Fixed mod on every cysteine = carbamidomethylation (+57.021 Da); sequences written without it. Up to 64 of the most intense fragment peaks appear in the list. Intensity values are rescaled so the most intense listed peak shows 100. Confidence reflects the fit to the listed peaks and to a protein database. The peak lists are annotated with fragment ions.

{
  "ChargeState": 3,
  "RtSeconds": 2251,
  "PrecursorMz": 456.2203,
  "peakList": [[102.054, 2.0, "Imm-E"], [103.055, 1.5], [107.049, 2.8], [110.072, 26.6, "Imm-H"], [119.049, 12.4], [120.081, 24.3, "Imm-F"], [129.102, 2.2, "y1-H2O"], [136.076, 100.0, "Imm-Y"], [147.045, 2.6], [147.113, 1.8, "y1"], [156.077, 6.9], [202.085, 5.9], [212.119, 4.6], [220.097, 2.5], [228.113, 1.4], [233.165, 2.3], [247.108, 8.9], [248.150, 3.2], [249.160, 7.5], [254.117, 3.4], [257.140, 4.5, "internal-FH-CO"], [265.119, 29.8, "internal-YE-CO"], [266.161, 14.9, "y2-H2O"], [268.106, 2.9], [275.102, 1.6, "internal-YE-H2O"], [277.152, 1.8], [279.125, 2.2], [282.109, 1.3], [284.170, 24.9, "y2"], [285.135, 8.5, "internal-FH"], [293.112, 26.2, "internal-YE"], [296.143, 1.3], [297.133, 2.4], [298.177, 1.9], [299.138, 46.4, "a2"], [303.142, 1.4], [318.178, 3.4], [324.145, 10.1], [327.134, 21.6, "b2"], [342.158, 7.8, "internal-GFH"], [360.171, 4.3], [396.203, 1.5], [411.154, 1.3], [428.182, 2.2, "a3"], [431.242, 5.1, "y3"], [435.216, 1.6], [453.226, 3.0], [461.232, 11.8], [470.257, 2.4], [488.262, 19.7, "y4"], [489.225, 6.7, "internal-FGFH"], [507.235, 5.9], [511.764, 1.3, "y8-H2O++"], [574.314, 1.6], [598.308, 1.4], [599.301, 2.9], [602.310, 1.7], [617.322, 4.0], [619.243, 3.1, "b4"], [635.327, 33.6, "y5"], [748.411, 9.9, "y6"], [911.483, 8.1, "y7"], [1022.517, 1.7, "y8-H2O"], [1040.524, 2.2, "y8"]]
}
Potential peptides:
  YYEYIFGFHK, probability 99%
Modified residues: none
Molecular formula: C70H87N13O16
Error: -0.2 ppm
Matched intensity: 76%
Backbone bonds with an ion: 8 of 9
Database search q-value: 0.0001

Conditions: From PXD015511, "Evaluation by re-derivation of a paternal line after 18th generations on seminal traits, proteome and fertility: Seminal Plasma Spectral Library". Sampled organism(s): Oryctolagus cuniculus. The digesting enzyme was trypsin. MS instrument: TripleTOF 5600.